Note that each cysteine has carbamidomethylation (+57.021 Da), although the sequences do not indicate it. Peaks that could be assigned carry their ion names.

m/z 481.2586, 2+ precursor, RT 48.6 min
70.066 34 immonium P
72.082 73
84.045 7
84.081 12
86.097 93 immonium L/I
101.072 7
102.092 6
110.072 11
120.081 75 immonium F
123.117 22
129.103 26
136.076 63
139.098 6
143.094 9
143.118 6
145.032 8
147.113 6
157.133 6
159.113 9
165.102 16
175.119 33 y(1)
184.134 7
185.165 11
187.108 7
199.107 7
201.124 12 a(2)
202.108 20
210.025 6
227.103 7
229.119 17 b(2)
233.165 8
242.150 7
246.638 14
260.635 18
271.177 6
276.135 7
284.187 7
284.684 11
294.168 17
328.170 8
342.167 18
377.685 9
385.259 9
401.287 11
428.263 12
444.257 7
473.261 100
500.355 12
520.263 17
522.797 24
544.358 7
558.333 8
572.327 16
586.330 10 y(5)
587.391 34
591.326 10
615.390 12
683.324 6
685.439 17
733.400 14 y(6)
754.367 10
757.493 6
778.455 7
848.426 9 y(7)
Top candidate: IDFISNPR
Confidence: 95%
PTMs: none; Elemental formula: C43H68N12O13; Monoisotopic mass: 960.5029 Da; Mass error: -0.2 ppm; Intensity explained: 27%; Backbone bonds with an ion: 4 of 7; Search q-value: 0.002; From protein: UDP-sulfoquinovose synthase, plastid (Esi_0076_0039, D8LSQ1); Position in protein: 409-416; Measured neutral mass: 960.503 Da; Order not fixed by the main ion series: I4-P7
Further peaks fit a co-eluting peptide: RHPEYAVSVLLR (3+), giving b(2) (294.168) | y(3) (401.287) | y(4) (500.355) | b(4) (520.263) | y(5) (587.391) | b(5) (683.324) | b(6) (754.367) | y(7) (757.493)

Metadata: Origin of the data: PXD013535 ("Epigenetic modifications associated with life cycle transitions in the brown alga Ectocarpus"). The sample material stems from Ectocarpus siliculosus. Proteolysis was carried out with trypsin. Instrument = Q Exactive HF-X; fragmentation = HCD.